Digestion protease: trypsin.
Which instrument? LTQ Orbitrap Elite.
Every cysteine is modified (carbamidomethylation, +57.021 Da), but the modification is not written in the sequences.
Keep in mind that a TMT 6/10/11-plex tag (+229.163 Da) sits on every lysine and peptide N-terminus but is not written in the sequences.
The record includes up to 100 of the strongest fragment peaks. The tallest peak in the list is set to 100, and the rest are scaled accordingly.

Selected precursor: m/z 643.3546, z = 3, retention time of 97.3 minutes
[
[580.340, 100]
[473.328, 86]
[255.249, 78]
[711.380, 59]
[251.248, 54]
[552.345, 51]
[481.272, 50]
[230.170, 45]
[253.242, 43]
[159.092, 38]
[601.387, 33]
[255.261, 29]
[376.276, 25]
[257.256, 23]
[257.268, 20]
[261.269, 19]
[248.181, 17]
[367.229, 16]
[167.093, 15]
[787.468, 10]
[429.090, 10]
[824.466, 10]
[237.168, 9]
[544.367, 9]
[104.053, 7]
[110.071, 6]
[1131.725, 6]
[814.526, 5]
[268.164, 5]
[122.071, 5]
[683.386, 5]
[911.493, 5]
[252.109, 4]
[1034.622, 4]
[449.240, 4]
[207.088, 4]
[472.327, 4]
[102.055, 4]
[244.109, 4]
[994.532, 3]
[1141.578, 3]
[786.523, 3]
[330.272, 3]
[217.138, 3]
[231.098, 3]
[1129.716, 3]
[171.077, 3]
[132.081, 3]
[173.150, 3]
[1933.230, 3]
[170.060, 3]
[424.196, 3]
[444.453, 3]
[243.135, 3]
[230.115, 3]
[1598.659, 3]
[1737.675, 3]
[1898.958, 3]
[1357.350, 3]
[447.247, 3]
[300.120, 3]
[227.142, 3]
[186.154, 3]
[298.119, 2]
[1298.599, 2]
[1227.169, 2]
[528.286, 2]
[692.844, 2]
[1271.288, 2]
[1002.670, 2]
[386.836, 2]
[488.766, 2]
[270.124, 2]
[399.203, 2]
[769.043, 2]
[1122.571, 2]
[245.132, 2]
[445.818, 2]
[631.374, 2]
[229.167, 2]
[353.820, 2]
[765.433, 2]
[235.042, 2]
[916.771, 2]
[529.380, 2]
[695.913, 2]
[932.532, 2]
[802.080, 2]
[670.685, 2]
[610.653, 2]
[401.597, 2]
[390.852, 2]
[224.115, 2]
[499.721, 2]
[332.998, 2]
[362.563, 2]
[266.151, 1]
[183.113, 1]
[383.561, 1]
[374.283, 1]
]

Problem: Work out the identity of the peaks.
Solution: 376.276 is y1, 473.328 is y2, 237.168 is y2++, 544.367 is y3, 601.387 is y4, 787.468 is y5, 367.229 is b1, 481.272 is b2, 580.340 is b3, 711.380 is b4, 824.466 is b5, 911.493 is b6, 1141.578 is b8, 692.844 is b10++, 447.247 is b6-H2O++, 994.532 is b7-H2O, 552.345 is a3, 683.386 is a4, 217.138 is int. MI-CO, 231.098 is int. TE, 244.109 is int. WG, 245.132 is int. MI, 102.055 is imm E, 104.053 is imm M, 110.071 is imm H, 159.092 is imm W, 230.170 is tag ion

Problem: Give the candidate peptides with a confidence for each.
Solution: HNVMISTEWGAPK (very high)

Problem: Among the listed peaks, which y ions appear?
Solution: y1, y2, y3, y4 and y5.